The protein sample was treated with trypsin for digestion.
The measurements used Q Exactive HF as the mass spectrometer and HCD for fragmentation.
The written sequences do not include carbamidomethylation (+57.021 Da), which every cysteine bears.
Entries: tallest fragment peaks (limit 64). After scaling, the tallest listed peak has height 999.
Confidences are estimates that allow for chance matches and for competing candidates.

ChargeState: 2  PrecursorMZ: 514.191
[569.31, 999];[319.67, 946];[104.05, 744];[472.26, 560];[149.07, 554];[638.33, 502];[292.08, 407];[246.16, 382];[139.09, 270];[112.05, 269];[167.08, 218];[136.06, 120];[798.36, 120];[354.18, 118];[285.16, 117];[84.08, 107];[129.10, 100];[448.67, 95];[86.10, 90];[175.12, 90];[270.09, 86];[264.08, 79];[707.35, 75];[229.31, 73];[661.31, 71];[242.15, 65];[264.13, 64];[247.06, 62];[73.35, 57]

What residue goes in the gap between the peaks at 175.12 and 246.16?
The residue mass of alanine (A) is 71.04, which matches the gap of 71.04.

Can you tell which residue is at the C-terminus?
That is arginine (R).

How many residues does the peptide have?
Residues: 8.

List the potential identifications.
{"MCS[Phospho]PPEAR": "99%"}

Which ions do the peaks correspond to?
y5	569.31
y6-H3PO4^2+	319.67
M immonium	104.05
y4	472.26
y6-H3PO4	638.33
b2	292.08
y2	246.16
y7-H3PO4	798.36
y5^2+	285.16
y1	175.12
a2	264.08